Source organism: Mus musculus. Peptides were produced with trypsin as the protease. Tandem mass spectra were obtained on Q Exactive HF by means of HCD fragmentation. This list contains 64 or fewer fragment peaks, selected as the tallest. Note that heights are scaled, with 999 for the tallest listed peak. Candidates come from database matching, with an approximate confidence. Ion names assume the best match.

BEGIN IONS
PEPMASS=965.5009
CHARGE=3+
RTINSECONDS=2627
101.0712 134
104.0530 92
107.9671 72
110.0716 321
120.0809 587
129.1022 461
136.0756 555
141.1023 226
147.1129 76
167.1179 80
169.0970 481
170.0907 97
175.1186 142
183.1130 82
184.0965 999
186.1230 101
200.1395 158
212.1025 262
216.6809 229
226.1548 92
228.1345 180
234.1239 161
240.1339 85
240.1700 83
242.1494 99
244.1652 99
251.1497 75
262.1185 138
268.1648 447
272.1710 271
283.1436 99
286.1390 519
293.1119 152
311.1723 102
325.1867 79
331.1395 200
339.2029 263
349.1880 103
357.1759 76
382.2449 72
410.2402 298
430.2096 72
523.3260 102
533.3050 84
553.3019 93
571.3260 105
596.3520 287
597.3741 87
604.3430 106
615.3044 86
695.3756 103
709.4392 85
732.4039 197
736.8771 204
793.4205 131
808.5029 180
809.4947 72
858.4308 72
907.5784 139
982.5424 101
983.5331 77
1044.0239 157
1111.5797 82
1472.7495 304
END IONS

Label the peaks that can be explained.
101.0712 Imm-Q | 110.0716 Imm-H | 136.0756 Imm-Y | 175.1186 y1+ | 242.1494 internal AVA | 268.1648 internal PAV | 286.1390 b2+ | 339.2029 internal PAVA | 349.1880 y3+ | 357.1759 internal ALGD | 410.2402 internal PAVAA | 523.3260 internal PAVAAL | 533.3050 y5+ | 553.3019 b5+ | 604.3430 y6+ | 695.3756 b7+ | 732.4039 y7+ | 736.8771 y13++ | 793.4205 y14++ | 982.5424 y9+ | 1044.0239 y19++ | 1111.5797 y10+ | 1472.7495 y13+

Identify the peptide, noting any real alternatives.
GK[+100.0160]PAVAALGDLTDLPTYEHIQAALSSR
P(correct): 0.98

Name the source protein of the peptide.
Mitochondrial-processing peptidase subunit alpha (Pmpca, Q9DC61), residues 486 to 512.